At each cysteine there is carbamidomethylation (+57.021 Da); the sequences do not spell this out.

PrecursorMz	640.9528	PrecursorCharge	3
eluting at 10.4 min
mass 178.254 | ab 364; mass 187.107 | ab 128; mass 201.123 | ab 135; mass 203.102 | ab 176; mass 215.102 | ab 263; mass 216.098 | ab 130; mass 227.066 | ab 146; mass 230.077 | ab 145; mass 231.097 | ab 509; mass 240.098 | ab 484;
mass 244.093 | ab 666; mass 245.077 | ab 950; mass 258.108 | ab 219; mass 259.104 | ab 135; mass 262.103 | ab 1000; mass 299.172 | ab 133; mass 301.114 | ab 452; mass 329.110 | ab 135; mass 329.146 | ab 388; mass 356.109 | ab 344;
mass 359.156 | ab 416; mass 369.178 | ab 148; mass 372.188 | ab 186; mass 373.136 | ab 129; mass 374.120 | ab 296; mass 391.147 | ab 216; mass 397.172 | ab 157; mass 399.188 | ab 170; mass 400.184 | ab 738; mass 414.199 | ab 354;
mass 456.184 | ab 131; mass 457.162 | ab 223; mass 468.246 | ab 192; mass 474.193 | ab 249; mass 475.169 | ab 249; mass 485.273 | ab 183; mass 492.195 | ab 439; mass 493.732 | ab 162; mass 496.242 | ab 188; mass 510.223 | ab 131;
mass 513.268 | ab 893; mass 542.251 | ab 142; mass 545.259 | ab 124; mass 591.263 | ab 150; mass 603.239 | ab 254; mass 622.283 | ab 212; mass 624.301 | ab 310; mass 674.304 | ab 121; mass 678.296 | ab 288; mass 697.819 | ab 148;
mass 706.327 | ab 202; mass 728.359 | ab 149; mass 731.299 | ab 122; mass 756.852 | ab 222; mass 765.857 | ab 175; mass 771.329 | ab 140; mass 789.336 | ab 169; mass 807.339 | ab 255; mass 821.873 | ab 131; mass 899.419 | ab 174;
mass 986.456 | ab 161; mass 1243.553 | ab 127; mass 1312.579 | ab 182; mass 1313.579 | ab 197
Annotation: {"a2": 187.107, "VT internal": 201.123, "TE-CO internal": 203.102, "b2": 215.102, "QS internal": 216.098, "DN internal": 230.077, "TE internal": 231.097, "QE-H2O internal": 240.098, "y2-H2O": 244.093, "y2-NH3": 245.077, "QE internal": 258.108, "SGN internal": 259.104, "y2": 262.103, "NAL internal": 299.172, "DNA internal": 301.114, "b3": 329.146, "TEQ internal": 359.156, "a4": 372.188, "y3-H2O": 373.136, "y3-NH3": 374.120, "y3": 391.147, "b4": 400.184, "DNAL internal": 414.199, "y4-NH3": 475.169, "a5": 485.273, "y4": 492.195, "b5-NH3": 496.242, "b5": 513.268, "y5": 591.263, "b6-NH3": 624.301, "y6": 678.296, "b7": 728.359, "y7": 807.339, "b9": 899.419, "b10": 986.456, "b12": 1243.553, "b13-H2O": 1312.579, "b13-H2O iso1": 1313.579}
Rank 1: VDNALQSGNSQESVTEQD, probability 99%
PTMs: none; Theoretical neutral mass: 1919.8345 Da; Precursor mass error: +1.1 ppm; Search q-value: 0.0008; Peptide ends: one end was not made by the enzyme

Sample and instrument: The analysed material came from Homo sapiens. The proteins underwent trypsin digestion. The instrument in this experiment was Orbitrap Fusion Lumos; ions were fragmented by HCD.